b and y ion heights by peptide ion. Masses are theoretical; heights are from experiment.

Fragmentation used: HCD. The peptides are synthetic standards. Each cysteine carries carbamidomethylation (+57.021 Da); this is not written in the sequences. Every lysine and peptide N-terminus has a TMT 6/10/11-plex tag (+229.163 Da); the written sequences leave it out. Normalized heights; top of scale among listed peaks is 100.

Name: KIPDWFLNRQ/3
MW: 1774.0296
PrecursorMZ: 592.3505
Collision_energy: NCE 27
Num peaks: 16
147.076 3 y_1
294.218 5 b_1^2
350.760 28 b_2^2
417.220 1 y_3
456.800 100 b_4^2
530.305 2 y_4
538.270 2 y_8^2
549.839 6 b_5^2
587.428 1 b_1
623.373 6 b_6^2
677.373 2 y_5
679.915 5 b_7^2
700.512 2 b_2
736.937 2 b_8^2
863.452 29 y_6
1075.532 8 y_8

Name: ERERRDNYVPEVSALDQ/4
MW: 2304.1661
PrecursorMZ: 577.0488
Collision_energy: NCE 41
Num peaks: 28
147.076 84 y_1
262.103 61 y_2
319.524 2 b_5^3
322.682 2 b_3^2
359.213 6 b_1
375.187 2 y_3
395.881 5 b_7^3
400.732 3 b_4^2
450.236 14 b_8^3
478.783 14 b_5^2
483.258 39 b_9^3
515.314 10 b_2
515.609 19 b_10^3
536.296 10 b_6^2
558.623 100 b_11^3
591.646 16 b_12^3
593.318 5 b_7^2
620.657 11 b_13^3
644.336 12 b_14^3
674.850 13 b_8^2
724.384 25 b_9^2
772.910 4 b_10^2
800.458 4 b_4
837.431 53 b_11^2
886.966 8 b_12^2
930.482 9 b_13^2
957.489 6 y_9
966.000 4 b_14^2

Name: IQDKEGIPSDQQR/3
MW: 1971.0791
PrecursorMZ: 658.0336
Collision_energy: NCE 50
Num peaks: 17
175.119 100 y_1
303.178 11 y_2
317.151 15 y_5^2
343.254 36 b_1
431.236 82 y_3
471.313 17 b_2
472.302 11 b_4^2
536.824 16 b_5^2
546.263 6 y_4
565.335 33 b_6^2
586.340 52 b_3
633.295 7 y_5
730.348 34 y_6
771.432 3 b_10^2
843.432 3 y_7
1029.496 3 y_9
1129.662 4 b_6

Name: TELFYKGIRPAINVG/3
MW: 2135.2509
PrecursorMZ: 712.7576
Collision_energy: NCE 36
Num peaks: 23
175.108 36 y_2
289.151 8 y_3
331.218 38 b_1
460.260 79 b_2
570.325 26 y_6
573.345 59 b_3
620.871 74 b_6^2
627.398 21 y_10^2
649.381 79 b_7^2
705.924 59 b_8^2
708.930 26 y_11^2
720.413 41 b_4
726.426 21 y_7
782.464 33 y_12^2
783.974 23 b_9^2
839.006 44 y_13^2
839.510 41 y_8
868.019 15 b_11^2
883.476 13 b_5
896.531 38 y_9
903.527 54 y_14^2
924.561 15 b_12^2
981.582 100 b_13^2

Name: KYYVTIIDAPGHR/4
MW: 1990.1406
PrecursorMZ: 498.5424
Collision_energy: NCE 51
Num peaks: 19
156.593 1 y_2^2
175.119 40 y_1
233.630 13 y_4^2
294.218 21 b_1^2
312.178 7 y_2
369.199 25 y_3
375.749 51 b_2^2
457.281 100 b_3^2
466.252 38 y_4
506.815 39 b_4^2
537.289 27 y_5
557.339 25 b_5^2
587.428 9 b_1
613.881 1 b_6^2
652.316 9 y_6
750.491 4 b_2
765.400 1 y_7
913.555 5 b_3
1012.623 2 b_4

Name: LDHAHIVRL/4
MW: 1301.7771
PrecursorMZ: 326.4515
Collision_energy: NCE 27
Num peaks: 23
194.139 1 y_3^2
250.681 5 y_4^2
268.484 9 b_5^3
282.508 7 y_7^3
288.203 20 y_2
298.174 31 b_3^2
319.211 10 y_5^2
320.851 1 y_8^3
333.692 4 b_4^2
343.254 17 b_1
354.729 9 y_6^2
387.271 100 y_3
391.235 1 b_8^3
402.222 15 b_5^2
423.259 6 y_7^2
458.281 40 b_2
458.764 1 b_6^2
480.772 3 y_8^2
500.355 28 y_4
595.340 15 b_3
637.414 5 y_5
666.377 26 b_4
708.452 3 y_6

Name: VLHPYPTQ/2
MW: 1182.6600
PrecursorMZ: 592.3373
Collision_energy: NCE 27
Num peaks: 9
147.076 10 y_1
248.124 6 y_2
345.177 100 y_3
420.252 21 b_5^2
442.323 7 b_2
519.303 18 b_7^2
579.382 45 b_3
605.293 18 y_5
839.498 80 b_5

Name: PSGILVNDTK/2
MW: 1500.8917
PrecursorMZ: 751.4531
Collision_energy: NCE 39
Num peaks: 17
376.276 36 y_1
414.255 20 b_2
471.276 42 b_3
477.323 100 y_2
584.361 52 b_4
592.350 13 y_3
697.445 45 b_5
706.393 28 y_4
796.513 21 b_6
805.462 19 y_5
910.556 8 b_7
918.546 17 y_6
1025.583 27 b_8
1031.630 3 y_7
1088.651 5 y_8
1126.631 2 b_9
1175.683 4 y_9

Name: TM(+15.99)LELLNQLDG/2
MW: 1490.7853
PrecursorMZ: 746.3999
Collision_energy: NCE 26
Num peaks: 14
191.066 4 y_2
304.150 7 y_3
432.209 5 y_4
478.253 3 b_2
546.252 5 y_5
591.337 7 b_3
659.336 2 y_6
720.380 43 b_4
772.420 2 y_7
833.464 98 b_5
946.548 100 b_6
1060.591 35 b_7
1188.650 30 b_8
1301.734 1 b_9

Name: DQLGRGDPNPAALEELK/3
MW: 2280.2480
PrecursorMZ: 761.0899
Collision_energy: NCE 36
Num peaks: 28
345.197 6 b_1
376.276 13 y_1
400.235 2 b_5^2
473.256 3 b_2
486.259 100 b_7^2
489.360 11 y_2
550.332 2 y_8^2
586.340 3 b_3
591.807 10 b_9^2
618.402 11 y_3
640.333 6 b_10^2
643.361 2 b_4
675.852 13 b_11^2
711.370 15 b_12^2
747.445 14 y_4
767.912 6 b_13^2
832.434 6 b_14^2
860.529 11 y_5
896.955 7 b_15^2
931.566 11 y_6
953.497 3 b_16^2
969.036 3 y_16^2
971.511 11 b_7
1002.603 3 y_7
1099.656 10 y_8
1182.606 4 b_9
1310.752 23 y_10
1421.733 1 b_12

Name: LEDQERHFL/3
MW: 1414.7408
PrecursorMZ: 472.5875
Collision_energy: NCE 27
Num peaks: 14
132.102 4 y_1
279.170 16 y_2
286.669 2 y_4^2
343.254 3 b_1
415.219 11 y_6^2
416.229 1 y_3
500.767 22 b_6^2
569.296 100 b_7^2
572.330 3 y_4
587.324 20 b_3
642.830 21 b_8^2
701.373 3 y_5
715.382 1 b_4
844.425 3 b_5